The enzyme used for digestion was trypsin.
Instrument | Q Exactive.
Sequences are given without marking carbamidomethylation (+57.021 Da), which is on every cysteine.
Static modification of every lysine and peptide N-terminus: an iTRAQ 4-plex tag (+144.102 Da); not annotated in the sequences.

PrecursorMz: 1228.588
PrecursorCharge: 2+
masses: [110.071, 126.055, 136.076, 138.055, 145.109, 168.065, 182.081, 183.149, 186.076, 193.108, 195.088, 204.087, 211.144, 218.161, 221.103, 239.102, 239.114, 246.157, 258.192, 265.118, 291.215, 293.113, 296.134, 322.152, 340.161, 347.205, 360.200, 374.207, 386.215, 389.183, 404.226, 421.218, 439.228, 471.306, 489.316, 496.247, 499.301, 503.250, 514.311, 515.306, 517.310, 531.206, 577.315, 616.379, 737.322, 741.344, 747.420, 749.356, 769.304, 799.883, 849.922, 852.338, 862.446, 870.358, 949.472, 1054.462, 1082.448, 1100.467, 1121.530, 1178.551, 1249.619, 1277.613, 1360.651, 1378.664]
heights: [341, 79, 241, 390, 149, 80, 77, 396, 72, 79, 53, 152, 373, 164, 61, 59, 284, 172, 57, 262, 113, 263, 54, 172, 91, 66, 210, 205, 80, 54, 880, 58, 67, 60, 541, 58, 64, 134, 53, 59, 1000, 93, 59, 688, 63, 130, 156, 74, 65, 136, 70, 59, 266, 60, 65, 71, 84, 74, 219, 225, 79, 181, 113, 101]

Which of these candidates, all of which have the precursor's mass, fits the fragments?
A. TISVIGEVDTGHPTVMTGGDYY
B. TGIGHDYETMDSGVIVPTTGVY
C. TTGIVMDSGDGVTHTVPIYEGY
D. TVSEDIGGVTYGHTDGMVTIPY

Selected: C, TTGIVMDSGDGVTHTVPIYEGY.

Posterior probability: 0.99
Fragment assignments: 110.071 immonium H | 136.076 immonium Y | 145.109 whole tag | 182.081 y1 | 183.149 internal PI-CO | 211.144 internal PI | 218.161 a1 | 221.103 internal TH-H2O | 239.102 y2 | 239.114 internal TH | 246.157 b1 | 265.118 internal YE-CO | 293.113 internal YE | 322.152 internal THT-H2O | 340.161 internal THT | 347.205 b2 | 374.207 internal PIY | 386.215 b3-H2O | 404.226 b3 | 439.228 internal VTHT | 489.316 a4 | 499.301 b4-H2O | 503.250 internal PIYE | 517.310 b4 | 531.206 y4 | 616.379 b5 | 741.344 y6 | 747.420 b6 | 749.356 b14-H2O++ | 799.883 b15-H2O++ | 862.446 b7 | 949.472 b8 | 1121.530 b10 | 1178.551 b11 | 1249.619 a12 | 1277.613 b12 | 1360.651 b13-H2O | 1378.664 b13